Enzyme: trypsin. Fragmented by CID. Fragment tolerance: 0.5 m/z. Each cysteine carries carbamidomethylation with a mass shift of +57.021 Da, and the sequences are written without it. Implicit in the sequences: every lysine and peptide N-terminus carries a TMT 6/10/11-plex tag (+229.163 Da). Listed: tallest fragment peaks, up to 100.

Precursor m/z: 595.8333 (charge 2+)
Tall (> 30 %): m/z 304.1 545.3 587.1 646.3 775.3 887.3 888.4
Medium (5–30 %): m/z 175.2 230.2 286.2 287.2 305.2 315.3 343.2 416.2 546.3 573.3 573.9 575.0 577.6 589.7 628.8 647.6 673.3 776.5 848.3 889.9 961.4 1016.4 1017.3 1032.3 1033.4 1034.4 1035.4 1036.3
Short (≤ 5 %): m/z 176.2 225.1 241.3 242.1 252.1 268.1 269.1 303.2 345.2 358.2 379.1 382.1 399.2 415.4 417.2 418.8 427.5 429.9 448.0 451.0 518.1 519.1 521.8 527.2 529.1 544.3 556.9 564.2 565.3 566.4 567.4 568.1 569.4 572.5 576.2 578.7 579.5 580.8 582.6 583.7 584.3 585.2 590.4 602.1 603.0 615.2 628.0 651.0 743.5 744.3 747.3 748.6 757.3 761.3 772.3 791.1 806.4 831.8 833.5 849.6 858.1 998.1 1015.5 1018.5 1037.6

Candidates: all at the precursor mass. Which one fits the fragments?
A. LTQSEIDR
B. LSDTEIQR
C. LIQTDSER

Option B: LSDTEIQR.

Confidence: 0.99
Identified fragments:
175.2,y1
303.2,y2
343.2,b1
416.2,y3
417.2,y3 iso1
545.3,y4 or b3
587.1,prec-H2O(2+)
646.3,y5
757.3,b5-H2O
761.3,y6
775.3,b5
848.3,y7
1016.4,b7
1017.3,b7 iso1